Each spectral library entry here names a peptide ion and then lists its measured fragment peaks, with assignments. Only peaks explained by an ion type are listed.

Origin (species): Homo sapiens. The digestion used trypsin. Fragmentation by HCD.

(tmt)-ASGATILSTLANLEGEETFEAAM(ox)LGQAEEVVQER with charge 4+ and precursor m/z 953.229
120.081, 23 = Imm-F
175.119, 20 = y1
186.088, 6 = internal AN
187.071, 7 = internal EG
200.139, 6 = internal NL-28
215.139, 6 = internal TI
228.135, 6 = internal NL
249.123, 7 = internal TF
259.093, 5 = internal EE
266.150, 8 = y4^2
299.172, 9 = internal LAN
304.162, 7 = y2
415.195, 5 = y3-17
432.220, 18 = y3
498.290, 27 = b4-18
516.299, 13 = b4
531.289, 20 = y4
599.336, 21 = b5-18
617.347, 70 = b5
630.357, 13 = y5
702.434, 8 = a6
712.420, 7 = b6-18
730.430, 100 = b6
759.400, 12 = y6
843.514, 42 = b7
888.442, 25 = y7
912.542, 12 = b8-18
930.551, 14 = b8
959.482, 32 = y8
1013.585, 27 = b9-18
1031.594, 13 = b9
1087.538, 15 = y9
1127.540, 6 = y10-17
1144.556, 69 = y10
1215.714, 7 = b11
1257.644, 30 = y11
1329.759, 6 = b12
1340.678, 12 = y12-64
1404.677, 8 = y12
1411.714, 21 = y13-64
1475.714, 7 = y13
1546.754, 5 = y14
1611.795, 9 = y15-64
1675.807, 5 = y15
Certainty: confident

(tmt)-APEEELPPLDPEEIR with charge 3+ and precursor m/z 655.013
158.093, 5 = y1-17
175.119, 24 = y1
183.149, 16 = internal LP-28
199.108, 4 = internal PE-28
211.144, 7 = internal LP
227.103, 7 = internal PE
230.170, 32 = cleaved tag
241.081, 4 = internal EE-18
259.093, 5 = internal EE
273.212, 10 = a1
288.203, 21 = y2
301.208, 33 = b1
322.174, 3 = y5^2
326.171, 14 = internal PLD
356.146, 13 = internal PEE
417.247, 7 = y3
423.224, 16 = internal PPLD
484.756, 7 = y8^2
485.189, 6 = internal PEEE
485.257, 8 = y8^2 isotope
499.307, 4 = a3
527.303, 16 = b3
533.283, 14 = y9^2
533.784, 15 = y9^2 isotope
626.315, 4 = y5-17
643.341, 100 = y5
757.394, 25 = a5
785.388, 81 = b5
870.475, 9 = a6
871.459, 12 = y7
898.471, 13 = b6
968.504, 25 = y8
1065.560, 12 = y9
1066.561, 14 = y9 isotope
Certainty: confident

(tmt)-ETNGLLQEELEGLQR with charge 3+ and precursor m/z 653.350
158.092, 7 = y1-17
175.119, 39 = y1
187.071, 6 = internal EG
215.139, 39 = internal EL-28
225.124, 6 = internal EL-18
230.170, 30 = cleaved tag
240.098, 7 = internal QE-18
242.150, 13 = internal LQ
243.134, 6 = internal EL
258.108, 12 = internal QE
286.152, 13 = y2-17
300.156, 8 = internal LEG
303.178, 9 = y2
331.218, 6 = a1
359.213, 16 = b1
460.261, 8 = b2
473.283, 42 = y4
574.304, 21 = b3
584.314, 5 = y5-18
602.327, 28 = y5
631.325, 100 = b4
715.409, 22 = y6
716.414, 58 = a5
727.387, 5 = b5-17
744.409, 85 = b5
829.502, 8 = a6
844.452, 19 = y7
857.493, 26 = b6
973.493, 22 = y8
974.498, 26 = y8 isotope
1084.529, 11 = y9-17
1085.531, 11 = y9-17 isotope
1101.549, 12 = y9
1102.556, 15 = y9 isotope
Certainty: confident